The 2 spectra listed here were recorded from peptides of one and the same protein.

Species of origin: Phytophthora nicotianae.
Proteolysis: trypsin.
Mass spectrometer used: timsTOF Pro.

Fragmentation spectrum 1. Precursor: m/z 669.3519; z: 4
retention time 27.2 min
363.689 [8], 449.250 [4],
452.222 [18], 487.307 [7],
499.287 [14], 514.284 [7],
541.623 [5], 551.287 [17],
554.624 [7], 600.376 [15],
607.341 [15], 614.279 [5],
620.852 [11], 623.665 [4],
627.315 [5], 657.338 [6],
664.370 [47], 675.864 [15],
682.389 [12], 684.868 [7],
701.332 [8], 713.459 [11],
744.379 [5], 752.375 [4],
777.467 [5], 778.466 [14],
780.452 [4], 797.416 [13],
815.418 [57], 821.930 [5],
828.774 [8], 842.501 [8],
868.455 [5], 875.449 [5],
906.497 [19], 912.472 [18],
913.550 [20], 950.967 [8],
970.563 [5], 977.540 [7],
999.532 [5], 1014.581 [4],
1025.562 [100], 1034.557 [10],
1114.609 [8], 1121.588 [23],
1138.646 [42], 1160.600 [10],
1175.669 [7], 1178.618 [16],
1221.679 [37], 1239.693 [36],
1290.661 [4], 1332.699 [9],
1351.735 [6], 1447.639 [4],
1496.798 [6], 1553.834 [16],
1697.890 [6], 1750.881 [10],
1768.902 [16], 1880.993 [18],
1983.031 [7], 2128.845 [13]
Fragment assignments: 452.22 = y4, 551.29 = y5 +V, 664.37 = y6 +L, 777.47 = y7 +I, 906.50 = y8 +E, 977.54 = y9 +A, 1034.56 = y10 +G, 1121.59 = y11 +S, 1178.62 = y12 +G, 657.34 = b6, 744.38 = b7 +S, 815.42 = b8 +A, 912.47 = b9 +P, 1025.56 = b10 +L, 1138.65 = b11 +L, 1239.69 = b12 +T, 684.87 = b13²⁺ +E, 1496.80 = b14 +Q, 1553.83 = b15 +G, 1697.89 = b17 +SG, 1768.90 = b18 +A, 600.38 = y6-CH4SO, 713.46 = y7-CH4SO, 842.50 = y8-CH4SO, 970.56 = y10-CH4SO, 1114.61 = y12-CH4SO, 1160.60 = y12-H2O, 363.69 = b7-H2O²⁺, 797.42 = b8-H2O, 1221.68 = b12-H2O, 675.86 = b13-H2O²⁺, 1750.88 = b18-H2O, 449.25 = internal-PIHT
Assignment: HAPIHTSAPLLTEQGSGAEILVTGM[Oxidation]K (0.99)

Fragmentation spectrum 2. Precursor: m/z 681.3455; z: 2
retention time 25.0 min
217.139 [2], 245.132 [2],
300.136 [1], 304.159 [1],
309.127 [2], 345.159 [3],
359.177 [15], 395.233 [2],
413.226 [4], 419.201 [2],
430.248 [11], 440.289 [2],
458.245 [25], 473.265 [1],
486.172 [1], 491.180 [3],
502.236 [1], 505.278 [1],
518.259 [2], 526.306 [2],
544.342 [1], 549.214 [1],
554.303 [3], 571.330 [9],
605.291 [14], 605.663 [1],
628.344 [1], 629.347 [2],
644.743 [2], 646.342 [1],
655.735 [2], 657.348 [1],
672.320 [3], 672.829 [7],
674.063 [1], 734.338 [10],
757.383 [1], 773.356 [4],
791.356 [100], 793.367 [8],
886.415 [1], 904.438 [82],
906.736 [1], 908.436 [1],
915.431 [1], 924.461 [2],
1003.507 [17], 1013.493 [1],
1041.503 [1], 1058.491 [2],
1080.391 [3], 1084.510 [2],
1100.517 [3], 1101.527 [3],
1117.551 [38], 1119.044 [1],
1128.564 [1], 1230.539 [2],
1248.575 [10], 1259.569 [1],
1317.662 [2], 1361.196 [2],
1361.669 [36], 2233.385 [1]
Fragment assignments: 304.16 = y2 +ER, 518.26 = y4 +VD, 605.29 = y5 +S, 734.34 = y6 +E, 791.36 = y7 +G, 904.44 = y8 +I, 1003.51 = y9 +V, 1117.55 = y10 +N, 245.13 = b2 +IM, 359.18 = b3 +N, 458.25 = b4 +V, 571.33 = b5 +I, 628.34 = b6 +G, 1100.52 = y10-NH3, 554.30 = b5-NH3, 1041.50 = b10-NH3, 217.14 = a2, 430.25 = a4, 672.83 = precursor-NH3²⁺, 1361.67 = precursor, 345.16 = internal-MNV, 1101.53 = y10-NH3 13C
Assignment: IMNVIGESVDER (0.99)

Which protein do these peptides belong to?
ATP synthase subunit beta (AM587_10013144, W2GK80).

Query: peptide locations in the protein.
IMNVIGESVDER (112-123), HAPIHTSAPLLTEQGSGAEILVTGMK (131-156).

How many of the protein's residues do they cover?
They account for 38 of the protein's 501 residues (8%).